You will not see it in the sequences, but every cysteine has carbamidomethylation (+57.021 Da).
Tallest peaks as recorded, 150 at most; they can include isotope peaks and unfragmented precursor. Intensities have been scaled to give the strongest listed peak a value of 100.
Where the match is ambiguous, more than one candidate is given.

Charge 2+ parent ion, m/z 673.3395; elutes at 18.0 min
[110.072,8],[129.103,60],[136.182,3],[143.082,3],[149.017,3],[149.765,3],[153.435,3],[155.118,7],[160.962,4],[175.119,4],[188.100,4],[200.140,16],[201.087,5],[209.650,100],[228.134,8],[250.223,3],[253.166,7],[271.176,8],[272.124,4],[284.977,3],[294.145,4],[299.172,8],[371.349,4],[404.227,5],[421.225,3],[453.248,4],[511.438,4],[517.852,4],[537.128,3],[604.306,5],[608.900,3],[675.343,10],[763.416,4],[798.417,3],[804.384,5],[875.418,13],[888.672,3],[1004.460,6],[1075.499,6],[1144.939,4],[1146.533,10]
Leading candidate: AKAAEAEAAEATGR
Probability correct: 99%
Modified residues: none; Precursor error: +0.8 ppm; Share of listed intensity explained: 28%; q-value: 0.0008
Peaks accounted for:
175.119: y1+
200.140: b2+
253.166: b3-H2O+
271.176: b3+
272.124: internal-AAE
404.227: y4+
453.248: b5-H2O+
604.306: y6+
675.343: y7+
804.384: y8+
875.418: y9+
1004.460: y10+
1075.499: y11+
1146.533: y12+

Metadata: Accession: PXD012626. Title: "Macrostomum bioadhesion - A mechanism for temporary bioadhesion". Sample organism: Macrostomum lignano. Recorded for this sample: strain: DV1. The proteins underwent trypsin digestion. MS2 spectra: HCD, acquired on Q Exactive.